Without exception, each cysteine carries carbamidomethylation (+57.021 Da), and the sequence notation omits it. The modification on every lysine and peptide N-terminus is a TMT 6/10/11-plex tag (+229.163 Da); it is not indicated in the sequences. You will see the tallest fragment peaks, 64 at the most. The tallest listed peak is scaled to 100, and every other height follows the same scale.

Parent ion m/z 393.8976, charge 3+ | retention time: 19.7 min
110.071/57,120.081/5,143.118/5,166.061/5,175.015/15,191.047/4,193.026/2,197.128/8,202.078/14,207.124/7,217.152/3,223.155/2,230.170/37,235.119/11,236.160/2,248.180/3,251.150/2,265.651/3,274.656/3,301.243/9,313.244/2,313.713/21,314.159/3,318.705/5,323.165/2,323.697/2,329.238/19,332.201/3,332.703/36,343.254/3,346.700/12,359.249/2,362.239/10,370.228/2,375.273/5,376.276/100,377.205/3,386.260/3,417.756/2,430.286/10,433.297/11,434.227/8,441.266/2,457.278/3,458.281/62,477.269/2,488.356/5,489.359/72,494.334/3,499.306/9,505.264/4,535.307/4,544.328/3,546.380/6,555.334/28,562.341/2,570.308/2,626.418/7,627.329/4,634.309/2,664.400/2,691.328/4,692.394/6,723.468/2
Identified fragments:
ion	m/z
y1+	376.276
y2+	489.359
cleaved tag	230.170
b2+	434.227
y3+	546.380
b3+	505.264
b5-CH4SO+	627.329
b5+	691.328
b1+	377.205
y1-NH3+	359.249
b3-CH4SO+	441.266
b4-CH4SO+	570.308
a3+	477.269
b2-CH4SO+	370.228
b4+	634.309
Best candidate: M(+15.99)GAEGIK, 99%
Modifications: oxidation on M1
Chemical formula: C45[13C]8H92N10[15N]2O15S
Monoisotopic mass: 1178.6735 Da
Bond coverage: 6 of 6
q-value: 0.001
Precursor neutral mass: 1178.671 Da

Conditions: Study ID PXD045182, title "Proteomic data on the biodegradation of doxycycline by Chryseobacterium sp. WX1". Source species: Chryseobacterium sp. P567. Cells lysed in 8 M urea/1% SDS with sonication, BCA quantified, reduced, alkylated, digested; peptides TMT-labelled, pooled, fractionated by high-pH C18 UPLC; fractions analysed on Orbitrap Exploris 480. The sample: strain: WX1; material: cells; time: 24 h; medium: doxycycline degradation medium. Digestion was done with trypsin. Measured on Orbitrap Exploris 480 (HCD).